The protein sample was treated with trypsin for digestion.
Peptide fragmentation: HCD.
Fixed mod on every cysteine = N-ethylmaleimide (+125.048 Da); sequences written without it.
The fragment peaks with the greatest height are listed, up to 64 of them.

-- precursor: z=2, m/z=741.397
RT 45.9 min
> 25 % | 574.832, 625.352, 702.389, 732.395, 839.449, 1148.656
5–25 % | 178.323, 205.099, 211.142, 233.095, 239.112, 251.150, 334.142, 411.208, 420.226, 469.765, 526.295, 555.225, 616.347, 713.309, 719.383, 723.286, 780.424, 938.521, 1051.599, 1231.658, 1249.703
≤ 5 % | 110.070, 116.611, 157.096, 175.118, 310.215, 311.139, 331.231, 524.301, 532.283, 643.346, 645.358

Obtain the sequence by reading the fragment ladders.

Precursor m/z 741.397 at 2+ works out to 1480.779 Da neutral mass.

y series, C-terminal residue first, counted from water plus a proton (19.018):
y1 175.118: +156.100 = R
y? 532.283: +357.165 = a gap (residues unknown)
y? 645.358: +113.075 = L/I
y? 702.389: +57.031 = G
y? 839.449: +137.060 = H
y? 938.521: +99.072 = V
y? 1051.599: +113.078 = L/I
y? 1148.656: +97.057 = P
y? 1249.703: +101.047 = T
From the final y ion to the whole peptide (MH+): 232.08 = maybe M + T; order not shown

b series from the N-terminal end, starting value H+ (1.007):
b2 233.095: +232.088 = maybe M + T; order not shown
b3 334.142: +101.047 = T
b? 643.346: +309.204 = a gap (residues unknown)

Result: [232.088 Da]TPLVHGL[357.165 Da]R, incomplete where a mass is shown. Any L could be I.

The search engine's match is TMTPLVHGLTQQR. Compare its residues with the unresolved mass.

232.088 = TM (calculated 232.088)
357.165 = TQQ (calculated 357.165)
Calculated mass 1480.782 Da; observed 1480.779 Da.

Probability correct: 99%
Fragment annotation:
110.07,immonium H
175.12,y_1
205.10,a_2
211.14,PL internal
233.10,b_2
310.22,PLV internal
334.14,b_3
420.23,y_7++
469.77,y_8++
526.30,y_9++
532.28,y_4
574.83,y_10++
616.35,y_11-H2O++
625.35,y_11++
643.35,b_6
645.36,y_5
702.39,y_6
732.40,p-H2O++
839.45,y_7
938.52,y_8
1051.60,y_9
1148.66,y_10
1249.70,y_11